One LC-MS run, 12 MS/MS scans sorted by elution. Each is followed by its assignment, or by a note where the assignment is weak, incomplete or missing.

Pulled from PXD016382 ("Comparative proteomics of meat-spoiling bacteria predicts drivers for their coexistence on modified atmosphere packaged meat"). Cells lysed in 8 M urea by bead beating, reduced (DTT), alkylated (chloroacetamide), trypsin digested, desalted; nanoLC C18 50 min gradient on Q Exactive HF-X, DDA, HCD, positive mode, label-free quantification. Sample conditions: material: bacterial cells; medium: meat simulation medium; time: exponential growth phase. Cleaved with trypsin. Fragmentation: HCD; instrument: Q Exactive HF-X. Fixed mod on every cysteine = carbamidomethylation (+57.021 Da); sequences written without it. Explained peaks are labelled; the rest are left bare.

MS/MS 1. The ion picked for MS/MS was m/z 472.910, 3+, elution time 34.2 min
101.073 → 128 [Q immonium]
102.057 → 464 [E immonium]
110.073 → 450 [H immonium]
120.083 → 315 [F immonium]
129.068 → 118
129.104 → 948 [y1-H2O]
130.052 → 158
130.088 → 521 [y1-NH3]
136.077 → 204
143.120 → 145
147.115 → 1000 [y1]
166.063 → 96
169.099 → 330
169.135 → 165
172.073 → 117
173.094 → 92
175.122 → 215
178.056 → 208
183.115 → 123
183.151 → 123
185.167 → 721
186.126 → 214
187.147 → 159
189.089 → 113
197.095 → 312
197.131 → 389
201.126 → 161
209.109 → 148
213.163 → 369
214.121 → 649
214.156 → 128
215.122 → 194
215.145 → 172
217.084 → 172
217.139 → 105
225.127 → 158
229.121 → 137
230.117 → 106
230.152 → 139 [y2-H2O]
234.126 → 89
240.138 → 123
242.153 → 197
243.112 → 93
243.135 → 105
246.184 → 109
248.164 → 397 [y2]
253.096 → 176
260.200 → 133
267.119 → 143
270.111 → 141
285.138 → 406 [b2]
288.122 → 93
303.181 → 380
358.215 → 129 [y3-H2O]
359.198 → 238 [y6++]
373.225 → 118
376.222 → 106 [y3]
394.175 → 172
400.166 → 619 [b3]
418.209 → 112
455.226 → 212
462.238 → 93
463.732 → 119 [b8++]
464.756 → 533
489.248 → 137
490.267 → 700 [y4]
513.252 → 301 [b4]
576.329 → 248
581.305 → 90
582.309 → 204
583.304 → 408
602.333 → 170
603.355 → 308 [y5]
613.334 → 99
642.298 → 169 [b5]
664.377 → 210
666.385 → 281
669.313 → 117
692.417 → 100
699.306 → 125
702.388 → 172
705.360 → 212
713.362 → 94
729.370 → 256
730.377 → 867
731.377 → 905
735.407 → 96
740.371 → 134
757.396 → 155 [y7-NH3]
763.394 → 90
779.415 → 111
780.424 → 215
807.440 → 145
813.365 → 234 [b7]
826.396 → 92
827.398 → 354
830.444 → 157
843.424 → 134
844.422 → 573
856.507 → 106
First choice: FHDLEGNLNQTK isolated at M+1 [very high]
Intensity explained: 32%
Residues the ladder does not order: F1-H2

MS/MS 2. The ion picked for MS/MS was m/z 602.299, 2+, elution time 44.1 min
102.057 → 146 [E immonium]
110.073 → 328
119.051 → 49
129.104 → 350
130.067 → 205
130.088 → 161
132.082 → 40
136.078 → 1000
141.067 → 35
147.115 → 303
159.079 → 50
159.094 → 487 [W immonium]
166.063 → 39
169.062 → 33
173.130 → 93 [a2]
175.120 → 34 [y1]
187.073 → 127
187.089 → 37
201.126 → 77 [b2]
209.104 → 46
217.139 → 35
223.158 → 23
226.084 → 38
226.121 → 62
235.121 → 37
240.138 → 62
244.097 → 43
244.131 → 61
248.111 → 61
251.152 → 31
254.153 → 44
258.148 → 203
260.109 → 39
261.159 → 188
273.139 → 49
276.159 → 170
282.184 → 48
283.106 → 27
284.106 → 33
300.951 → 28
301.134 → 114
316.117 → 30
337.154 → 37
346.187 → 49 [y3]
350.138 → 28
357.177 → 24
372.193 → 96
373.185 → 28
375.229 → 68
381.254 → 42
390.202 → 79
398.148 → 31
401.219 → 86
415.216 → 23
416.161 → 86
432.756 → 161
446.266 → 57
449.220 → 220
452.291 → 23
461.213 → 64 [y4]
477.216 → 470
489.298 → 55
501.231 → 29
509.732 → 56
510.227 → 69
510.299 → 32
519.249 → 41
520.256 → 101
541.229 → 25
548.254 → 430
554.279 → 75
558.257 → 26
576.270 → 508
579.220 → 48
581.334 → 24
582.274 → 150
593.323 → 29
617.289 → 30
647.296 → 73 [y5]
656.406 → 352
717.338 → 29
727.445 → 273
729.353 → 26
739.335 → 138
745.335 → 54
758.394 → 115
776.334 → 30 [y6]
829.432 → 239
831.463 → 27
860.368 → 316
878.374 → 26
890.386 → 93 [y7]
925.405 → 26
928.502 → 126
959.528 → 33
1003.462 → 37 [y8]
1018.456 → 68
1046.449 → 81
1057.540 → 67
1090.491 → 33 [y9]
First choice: LSINEWN(+0.98)GNR [moderate]

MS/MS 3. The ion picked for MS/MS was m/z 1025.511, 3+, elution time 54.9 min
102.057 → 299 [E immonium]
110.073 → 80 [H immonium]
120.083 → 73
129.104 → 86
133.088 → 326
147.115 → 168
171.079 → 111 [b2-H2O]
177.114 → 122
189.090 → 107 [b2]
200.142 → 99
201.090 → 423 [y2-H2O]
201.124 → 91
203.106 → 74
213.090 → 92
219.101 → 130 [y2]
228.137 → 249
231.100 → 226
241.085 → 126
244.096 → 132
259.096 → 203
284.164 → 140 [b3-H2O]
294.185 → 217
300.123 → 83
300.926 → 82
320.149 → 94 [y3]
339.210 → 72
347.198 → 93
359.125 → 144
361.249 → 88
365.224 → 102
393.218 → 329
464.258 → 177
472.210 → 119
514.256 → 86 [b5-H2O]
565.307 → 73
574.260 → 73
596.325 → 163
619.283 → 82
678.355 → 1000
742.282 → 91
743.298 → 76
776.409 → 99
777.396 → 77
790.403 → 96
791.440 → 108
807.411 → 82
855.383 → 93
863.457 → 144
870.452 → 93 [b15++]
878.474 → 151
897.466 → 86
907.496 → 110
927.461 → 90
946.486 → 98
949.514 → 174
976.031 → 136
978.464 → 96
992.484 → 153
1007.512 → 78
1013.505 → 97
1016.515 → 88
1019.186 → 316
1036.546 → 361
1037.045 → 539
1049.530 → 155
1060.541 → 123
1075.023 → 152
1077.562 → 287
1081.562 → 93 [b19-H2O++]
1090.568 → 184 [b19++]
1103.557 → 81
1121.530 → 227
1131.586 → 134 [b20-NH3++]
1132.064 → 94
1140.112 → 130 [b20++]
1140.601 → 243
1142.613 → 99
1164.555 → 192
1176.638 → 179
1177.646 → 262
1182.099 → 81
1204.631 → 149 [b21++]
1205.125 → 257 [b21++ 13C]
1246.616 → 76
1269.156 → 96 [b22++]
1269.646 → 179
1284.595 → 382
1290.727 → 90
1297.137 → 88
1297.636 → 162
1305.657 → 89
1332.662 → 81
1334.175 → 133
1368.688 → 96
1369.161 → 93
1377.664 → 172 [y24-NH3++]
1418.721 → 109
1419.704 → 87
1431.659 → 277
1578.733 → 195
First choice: STIETIEISHKELEEPLTEVEEESTEA isolated at M+2 [high]
Intensity explained: 18%
Residues the ladder does not order: S1-T2, I3-E15, P16-E19, E23-S24, E26-A27

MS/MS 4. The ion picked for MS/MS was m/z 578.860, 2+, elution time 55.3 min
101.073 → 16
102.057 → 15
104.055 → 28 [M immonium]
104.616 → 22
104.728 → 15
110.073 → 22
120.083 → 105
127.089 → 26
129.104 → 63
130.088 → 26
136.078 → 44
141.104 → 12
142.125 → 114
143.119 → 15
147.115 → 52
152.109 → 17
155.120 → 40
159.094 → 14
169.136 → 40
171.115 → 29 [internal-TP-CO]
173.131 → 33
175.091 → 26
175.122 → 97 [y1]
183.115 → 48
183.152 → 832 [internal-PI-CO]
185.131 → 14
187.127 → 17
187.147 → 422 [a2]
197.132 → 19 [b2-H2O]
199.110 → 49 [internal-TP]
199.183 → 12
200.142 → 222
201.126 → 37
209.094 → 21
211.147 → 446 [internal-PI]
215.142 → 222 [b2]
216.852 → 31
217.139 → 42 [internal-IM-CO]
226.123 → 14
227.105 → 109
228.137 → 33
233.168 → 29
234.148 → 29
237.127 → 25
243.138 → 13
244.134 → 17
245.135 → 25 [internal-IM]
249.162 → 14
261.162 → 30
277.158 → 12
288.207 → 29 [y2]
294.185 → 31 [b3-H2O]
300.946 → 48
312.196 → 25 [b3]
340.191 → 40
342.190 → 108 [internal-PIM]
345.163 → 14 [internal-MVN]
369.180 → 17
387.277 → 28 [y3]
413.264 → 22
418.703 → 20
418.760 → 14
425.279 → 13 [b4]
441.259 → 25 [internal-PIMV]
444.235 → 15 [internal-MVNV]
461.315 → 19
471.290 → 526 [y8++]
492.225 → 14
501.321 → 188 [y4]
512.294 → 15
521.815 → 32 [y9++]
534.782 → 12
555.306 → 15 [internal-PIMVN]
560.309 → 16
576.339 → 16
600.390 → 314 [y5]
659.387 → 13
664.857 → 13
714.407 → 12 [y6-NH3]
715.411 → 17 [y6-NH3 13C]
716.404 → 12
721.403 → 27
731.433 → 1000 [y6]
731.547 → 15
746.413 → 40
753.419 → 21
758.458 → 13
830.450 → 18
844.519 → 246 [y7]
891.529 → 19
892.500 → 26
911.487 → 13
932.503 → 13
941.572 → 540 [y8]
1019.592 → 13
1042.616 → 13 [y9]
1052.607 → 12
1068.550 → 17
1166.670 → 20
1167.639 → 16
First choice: ITPIMVNVLR isolated at M+1 [very high]
Intensity explained: 73%
Residues the ladder does not order: none

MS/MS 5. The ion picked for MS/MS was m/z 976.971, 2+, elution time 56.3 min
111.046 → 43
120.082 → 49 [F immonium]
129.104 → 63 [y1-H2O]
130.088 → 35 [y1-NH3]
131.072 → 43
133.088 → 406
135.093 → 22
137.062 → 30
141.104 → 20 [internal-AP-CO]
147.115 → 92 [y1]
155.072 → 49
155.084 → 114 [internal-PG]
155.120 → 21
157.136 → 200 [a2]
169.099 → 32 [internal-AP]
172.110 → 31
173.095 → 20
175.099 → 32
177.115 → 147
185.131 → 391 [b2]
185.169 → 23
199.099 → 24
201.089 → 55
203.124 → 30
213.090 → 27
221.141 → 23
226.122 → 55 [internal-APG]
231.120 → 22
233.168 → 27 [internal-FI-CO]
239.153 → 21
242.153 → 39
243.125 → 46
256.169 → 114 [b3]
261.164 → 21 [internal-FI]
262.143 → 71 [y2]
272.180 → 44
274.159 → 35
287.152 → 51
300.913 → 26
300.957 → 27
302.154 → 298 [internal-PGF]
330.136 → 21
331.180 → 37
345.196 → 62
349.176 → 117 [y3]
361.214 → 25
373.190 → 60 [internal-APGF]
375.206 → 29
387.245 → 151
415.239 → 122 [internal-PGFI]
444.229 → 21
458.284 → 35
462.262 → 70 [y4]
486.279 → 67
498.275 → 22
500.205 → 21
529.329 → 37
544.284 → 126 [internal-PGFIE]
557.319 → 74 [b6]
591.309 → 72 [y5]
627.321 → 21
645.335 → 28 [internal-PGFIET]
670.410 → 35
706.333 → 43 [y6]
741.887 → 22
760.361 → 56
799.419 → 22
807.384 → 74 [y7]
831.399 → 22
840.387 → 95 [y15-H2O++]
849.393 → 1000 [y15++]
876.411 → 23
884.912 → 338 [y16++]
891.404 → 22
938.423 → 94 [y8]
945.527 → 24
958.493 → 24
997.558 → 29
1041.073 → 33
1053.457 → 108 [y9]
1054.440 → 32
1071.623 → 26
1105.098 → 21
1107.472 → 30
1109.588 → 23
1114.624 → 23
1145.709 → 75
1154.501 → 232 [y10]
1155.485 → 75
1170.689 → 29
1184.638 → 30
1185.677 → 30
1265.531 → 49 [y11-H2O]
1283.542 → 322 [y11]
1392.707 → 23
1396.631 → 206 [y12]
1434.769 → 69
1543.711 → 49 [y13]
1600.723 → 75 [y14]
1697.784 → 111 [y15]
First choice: AIAPGFIETDMTDELSDK [very high]
Intensity explained: 65%
Residues the ladder does not order: A1-I2

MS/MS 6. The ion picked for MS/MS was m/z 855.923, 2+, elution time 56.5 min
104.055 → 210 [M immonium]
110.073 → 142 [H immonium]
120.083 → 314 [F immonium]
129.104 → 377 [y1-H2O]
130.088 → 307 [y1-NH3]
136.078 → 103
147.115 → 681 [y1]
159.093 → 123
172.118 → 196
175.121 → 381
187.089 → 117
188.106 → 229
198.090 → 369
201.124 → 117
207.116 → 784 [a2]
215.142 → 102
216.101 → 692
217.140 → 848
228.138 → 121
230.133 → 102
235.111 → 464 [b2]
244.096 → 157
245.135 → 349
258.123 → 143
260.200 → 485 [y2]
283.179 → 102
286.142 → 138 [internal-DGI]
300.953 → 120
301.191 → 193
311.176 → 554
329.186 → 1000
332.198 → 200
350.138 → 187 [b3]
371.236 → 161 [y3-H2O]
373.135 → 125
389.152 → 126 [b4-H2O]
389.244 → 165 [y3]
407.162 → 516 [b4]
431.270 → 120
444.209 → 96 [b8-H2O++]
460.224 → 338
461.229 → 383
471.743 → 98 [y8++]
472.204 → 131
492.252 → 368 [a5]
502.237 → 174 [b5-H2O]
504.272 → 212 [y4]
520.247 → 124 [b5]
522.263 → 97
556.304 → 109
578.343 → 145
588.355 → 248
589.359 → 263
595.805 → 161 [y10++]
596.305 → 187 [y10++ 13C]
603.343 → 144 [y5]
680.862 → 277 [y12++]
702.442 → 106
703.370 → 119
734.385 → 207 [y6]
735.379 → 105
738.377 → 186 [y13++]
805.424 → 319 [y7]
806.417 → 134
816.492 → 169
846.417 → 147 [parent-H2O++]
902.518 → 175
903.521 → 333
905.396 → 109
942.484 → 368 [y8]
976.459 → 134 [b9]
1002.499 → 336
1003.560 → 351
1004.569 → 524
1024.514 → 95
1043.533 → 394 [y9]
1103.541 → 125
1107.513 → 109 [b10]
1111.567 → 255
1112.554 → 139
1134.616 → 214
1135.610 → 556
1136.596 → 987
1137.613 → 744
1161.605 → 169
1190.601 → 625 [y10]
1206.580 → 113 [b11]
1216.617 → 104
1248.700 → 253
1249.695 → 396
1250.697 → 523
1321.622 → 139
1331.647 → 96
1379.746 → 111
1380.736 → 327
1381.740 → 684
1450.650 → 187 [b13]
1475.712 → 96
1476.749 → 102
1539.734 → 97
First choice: SFDGIFTHAMVDELK isolated at M+1 [very high]
Intensity explained: 36%
Residues the ladder does not order: S1-F2

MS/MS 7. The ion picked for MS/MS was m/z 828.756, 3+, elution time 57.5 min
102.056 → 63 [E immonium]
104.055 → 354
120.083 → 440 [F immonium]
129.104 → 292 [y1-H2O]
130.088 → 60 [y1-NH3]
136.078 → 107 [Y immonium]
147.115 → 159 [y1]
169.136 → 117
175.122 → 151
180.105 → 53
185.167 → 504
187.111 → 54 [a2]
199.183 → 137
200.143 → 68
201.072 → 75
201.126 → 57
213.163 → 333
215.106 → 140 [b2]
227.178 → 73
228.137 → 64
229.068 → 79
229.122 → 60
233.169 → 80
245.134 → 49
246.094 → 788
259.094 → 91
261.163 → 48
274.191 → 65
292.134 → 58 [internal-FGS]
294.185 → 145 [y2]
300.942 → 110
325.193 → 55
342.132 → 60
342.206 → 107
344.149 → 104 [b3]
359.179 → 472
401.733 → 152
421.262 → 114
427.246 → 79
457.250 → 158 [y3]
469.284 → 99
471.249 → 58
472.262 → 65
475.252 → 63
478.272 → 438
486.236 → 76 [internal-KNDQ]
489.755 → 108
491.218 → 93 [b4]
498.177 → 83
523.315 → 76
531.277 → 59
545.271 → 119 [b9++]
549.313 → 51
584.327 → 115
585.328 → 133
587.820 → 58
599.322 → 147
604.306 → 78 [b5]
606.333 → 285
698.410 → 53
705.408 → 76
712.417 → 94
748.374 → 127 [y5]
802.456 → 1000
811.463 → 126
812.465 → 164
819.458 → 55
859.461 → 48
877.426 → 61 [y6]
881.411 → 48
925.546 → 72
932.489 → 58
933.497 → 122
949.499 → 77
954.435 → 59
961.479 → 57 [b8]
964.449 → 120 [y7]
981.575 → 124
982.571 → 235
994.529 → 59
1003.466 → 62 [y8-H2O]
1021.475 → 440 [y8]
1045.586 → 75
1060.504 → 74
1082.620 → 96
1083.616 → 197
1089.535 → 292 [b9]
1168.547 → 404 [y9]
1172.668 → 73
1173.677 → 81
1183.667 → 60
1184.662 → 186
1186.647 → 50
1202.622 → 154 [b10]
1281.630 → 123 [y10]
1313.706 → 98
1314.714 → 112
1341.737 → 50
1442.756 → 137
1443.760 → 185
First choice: VDEFIKNDQILFGSEYQYFK isolated at M+1 [very high]
Intensity explained: 28%
Residues the ladder does not order: V1-D2, K6-D8, Y16-Q17

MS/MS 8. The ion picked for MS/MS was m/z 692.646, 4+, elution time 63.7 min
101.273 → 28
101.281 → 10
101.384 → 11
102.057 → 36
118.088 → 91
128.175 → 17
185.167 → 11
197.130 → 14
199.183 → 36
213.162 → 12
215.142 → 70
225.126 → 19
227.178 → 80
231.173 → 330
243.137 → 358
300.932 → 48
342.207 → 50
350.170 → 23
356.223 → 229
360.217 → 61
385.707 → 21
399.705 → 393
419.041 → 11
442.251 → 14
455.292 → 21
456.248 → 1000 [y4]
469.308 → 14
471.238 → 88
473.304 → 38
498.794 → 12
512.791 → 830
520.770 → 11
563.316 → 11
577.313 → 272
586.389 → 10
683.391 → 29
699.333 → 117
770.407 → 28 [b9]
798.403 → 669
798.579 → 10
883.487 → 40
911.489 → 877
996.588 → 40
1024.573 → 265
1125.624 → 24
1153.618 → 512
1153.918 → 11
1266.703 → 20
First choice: TGASVSGPIPLPTERTLYTVIRATHK isolated at M+2 [very low]

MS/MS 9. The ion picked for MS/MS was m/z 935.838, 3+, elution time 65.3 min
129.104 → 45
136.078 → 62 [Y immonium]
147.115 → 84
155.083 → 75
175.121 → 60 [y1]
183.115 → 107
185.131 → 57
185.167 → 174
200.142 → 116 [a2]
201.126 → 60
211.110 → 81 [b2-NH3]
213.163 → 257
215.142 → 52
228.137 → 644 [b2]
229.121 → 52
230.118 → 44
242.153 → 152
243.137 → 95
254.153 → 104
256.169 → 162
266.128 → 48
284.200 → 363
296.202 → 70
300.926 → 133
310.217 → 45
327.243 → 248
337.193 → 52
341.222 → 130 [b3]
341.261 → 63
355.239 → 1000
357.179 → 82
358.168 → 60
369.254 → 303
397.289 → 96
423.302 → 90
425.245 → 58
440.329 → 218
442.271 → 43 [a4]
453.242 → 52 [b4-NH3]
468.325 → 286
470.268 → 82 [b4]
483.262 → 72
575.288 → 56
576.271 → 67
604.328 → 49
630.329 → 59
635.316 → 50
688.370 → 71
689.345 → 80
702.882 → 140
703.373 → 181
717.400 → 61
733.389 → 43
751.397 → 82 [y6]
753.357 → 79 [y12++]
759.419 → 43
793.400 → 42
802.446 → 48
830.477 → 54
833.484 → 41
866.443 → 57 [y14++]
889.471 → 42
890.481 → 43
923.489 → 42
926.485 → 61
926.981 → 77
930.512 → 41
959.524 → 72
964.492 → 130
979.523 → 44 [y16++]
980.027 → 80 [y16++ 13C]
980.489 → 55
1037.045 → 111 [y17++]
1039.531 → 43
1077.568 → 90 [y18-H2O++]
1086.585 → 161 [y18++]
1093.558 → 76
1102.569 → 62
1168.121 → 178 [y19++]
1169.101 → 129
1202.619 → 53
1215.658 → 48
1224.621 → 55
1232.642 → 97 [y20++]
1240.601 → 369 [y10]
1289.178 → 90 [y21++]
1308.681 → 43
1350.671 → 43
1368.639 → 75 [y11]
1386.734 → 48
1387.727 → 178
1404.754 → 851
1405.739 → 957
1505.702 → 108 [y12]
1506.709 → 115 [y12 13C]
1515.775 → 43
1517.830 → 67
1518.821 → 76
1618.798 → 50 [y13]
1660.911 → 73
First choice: LNLEYVDLLLIHQPYNDVYGAWR isolated at M+1 [very high]
Intensity explained: 25%
Residues the ladder does not order: L1-N2, P14-D17, V18-W22

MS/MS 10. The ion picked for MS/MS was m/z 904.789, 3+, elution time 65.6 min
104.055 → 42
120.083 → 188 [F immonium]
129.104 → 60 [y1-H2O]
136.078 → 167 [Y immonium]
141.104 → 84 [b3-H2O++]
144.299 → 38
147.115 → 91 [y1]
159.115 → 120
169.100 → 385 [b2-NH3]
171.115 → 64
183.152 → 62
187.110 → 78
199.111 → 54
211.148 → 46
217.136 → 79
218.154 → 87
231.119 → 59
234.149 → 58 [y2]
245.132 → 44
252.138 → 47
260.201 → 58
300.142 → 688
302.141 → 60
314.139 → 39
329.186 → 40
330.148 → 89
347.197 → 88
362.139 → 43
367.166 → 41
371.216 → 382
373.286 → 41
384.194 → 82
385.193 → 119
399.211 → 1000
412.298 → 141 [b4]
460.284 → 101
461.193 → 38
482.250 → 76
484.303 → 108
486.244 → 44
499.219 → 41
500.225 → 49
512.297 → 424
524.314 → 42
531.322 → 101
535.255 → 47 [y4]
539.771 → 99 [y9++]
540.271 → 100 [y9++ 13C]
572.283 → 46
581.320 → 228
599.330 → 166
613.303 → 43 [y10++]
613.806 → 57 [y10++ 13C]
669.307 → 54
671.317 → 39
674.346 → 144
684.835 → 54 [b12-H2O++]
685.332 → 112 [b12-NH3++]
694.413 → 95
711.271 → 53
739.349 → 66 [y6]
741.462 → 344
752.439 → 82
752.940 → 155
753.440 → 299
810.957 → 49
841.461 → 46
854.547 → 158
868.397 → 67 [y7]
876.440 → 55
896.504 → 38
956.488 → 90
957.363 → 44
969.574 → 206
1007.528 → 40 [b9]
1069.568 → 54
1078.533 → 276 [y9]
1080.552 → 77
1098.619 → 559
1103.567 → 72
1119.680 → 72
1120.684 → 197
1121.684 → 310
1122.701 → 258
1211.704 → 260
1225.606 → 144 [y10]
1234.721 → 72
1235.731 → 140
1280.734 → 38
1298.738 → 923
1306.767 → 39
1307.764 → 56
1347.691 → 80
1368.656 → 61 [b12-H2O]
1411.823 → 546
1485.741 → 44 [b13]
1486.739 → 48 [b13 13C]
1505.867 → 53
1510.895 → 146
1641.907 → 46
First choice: KGIIPDGYYDYTVFPLEGFWDSK isolated at M+2 [high]
Intensity explained: 18%
Residues the ladder does not order: K1-I4, P5-Y9, D10-V13, P15-L16, G18-F19, W20-D21

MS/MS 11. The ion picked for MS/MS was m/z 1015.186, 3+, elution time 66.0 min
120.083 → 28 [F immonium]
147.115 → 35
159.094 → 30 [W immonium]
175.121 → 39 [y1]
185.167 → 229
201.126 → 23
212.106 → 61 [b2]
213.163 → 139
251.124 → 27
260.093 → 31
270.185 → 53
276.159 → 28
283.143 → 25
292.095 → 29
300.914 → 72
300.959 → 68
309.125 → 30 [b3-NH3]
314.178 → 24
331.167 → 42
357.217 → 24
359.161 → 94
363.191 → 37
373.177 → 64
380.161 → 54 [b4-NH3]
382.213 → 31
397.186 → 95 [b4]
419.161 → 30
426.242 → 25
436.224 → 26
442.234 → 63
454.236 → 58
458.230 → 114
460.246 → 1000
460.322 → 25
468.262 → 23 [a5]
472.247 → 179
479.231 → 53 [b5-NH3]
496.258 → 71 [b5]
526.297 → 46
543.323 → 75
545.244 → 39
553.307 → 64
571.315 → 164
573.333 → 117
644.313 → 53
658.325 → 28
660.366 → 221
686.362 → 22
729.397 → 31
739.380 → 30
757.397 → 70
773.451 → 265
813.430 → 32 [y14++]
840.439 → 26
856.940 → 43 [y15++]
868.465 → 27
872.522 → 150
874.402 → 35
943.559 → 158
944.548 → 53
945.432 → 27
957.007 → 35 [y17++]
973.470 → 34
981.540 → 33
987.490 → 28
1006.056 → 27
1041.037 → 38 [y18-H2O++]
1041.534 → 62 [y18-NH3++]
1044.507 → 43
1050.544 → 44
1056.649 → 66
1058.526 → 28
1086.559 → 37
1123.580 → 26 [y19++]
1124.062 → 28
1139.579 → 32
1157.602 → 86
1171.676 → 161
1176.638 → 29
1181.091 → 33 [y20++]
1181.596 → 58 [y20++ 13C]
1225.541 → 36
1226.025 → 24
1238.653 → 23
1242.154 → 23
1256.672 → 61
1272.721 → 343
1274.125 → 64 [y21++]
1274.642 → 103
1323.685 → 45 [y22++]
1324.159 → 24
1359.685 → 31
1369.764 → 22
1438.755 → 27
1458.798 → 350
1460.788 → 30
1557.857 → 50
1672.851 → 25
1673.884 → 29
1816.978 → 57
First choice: NPNAVWDFWSLSPEALHQVTILM(+15.99)SDR isolated at M+1 [high]
Intensity explained: 13%
Residues the ladder does not order: N1-P2, N3-A4, F8-W9, S10-L11, P13-D25

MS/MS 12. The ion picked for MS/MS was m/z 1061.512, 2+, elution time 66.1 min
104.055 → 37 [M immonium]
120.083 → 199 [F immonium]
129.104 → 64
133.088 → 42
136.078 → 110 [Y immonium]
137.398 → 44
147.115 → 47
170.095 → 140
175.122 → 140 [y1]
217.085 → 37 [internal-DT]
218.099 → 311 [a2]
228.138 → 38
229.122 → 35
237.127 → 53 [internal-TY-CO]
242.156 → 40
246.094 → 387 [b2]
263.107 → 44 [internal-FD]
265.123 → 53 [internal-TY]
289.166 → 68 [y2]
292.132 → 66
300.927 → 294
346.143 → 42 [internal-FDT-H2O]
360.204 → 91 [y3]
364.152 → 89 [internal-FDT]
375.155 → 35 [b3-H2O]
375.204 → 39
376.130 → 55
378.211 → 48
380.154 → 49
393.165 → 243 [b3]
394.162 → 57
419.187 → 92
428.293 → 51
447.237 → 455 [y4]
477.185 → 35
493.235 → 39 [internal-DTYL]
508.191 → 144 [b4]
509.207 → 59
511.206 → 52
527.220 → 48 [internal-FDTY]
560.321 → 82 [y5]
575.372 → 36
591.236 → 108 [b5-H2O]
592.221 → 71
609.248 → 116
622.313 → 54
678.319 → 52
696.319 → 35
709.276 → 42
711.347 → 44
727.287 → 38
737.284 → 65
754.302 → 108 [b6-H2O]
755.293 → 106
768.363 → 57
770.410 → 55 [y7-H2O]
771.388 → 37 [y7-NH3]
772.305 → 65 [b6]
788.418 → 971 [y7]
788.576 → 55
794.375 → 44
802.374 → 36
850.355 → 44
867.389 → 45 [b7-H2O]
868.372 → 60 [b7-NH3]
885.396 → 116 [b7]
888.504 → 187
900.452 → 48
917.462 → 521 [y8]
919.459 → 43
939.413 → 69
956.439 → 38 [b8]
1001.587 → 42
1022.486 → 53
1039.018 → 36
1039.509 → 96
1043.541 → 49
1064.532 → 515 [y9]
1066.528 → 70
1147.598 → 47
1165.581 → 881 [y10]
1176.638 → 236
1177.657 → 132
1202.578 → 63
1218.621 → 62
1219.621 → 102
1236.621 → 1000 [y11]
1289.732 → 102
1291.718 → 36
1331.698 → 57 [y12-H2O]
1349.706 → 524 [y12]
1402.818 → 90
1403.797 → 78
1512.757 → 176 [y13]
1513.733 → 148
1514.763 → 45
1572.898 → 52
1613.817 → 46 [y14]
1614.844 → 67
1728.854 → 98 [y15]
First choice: NMFDTYLATFEPMISANR isolated at M+1 [very high]
Intensity explained: 66%
Residues the ladder does not order: N1-M2, P12-M13